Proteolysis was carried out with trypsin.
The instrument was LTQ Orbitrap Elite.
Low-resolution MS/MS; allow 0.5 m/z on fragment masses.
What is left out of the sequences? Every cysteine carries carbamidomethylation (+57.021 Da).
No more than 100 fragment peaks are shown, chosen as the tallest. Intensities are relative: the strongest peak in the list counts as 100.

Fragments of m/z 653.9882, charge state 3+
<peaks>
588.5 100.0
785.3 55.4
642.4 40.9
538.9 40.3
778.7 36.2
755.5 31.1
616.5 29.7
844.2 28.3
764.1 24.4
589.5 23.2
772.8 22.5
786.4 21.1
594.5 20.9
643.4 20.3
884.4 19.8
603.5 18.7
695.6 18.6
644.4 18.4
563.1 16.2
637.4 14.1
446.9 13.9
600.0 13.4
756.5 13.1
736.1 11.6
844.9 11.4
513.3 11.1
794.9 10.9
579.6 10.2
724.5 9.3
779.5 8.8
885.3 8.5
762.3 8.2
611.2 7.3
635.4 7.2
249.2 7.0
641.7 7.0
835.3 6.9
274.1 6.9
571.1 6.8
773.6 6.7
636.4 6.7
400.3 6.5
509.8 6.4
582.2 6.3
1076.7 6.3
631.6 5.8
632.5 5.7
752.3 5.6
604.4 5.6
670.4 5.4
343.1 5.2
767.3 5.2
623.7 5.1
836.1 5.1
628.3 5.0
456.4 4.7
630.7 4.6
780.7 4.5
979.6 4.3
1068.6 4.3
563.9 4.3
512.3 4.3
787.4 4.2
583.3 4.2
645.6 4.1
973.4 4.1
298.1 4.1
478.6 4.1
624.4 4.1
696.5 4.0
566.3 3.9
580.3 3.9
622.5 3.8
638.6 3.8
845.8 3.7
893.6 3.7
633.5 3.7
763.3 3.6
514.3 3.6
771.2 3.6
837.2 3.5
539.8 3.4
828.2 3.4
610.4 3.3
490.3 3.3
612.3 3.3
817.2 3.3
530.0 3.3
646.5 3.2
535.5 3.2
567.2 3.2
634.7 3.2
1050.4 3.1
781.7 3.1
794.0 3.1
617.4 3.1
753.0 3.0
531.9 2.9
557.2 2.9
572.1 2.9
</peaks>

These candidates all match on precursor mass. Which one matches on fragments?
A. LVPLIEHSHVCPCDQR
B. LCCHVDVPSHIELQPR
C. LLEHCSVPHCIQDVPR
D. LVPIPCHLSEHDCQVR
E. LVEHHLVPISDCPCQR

B fits best. b and y ions matched: 6 for A, 25 for B, 5 for C, 7 for D and 6 for E.

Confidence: firm
Peak labels: 588.5: y10++, 785.3: b6, 642.4: y5, 538.9: y9++, 755.5: y6, 616.5: y15+++, 844.2: y14++, 764.1: y13++, 786.4: b6 13C, 594.5: b10-H2O++, 643.4: y5 13C, 884.4: b7, 603.5: b10++, 695.6: y12++, 563.1: y14+++, 446.9: y7++, 756.5: y6 13C, 513.3: y4, 579.6: y10-H2O++, 724.5: b12++, 885.3: b7 13C, 274.1: b2, 400.3: y3, 1076.7: y9, 670.4: b5, 979.6: y8, 1068.6: b9, 514.3: y4 13C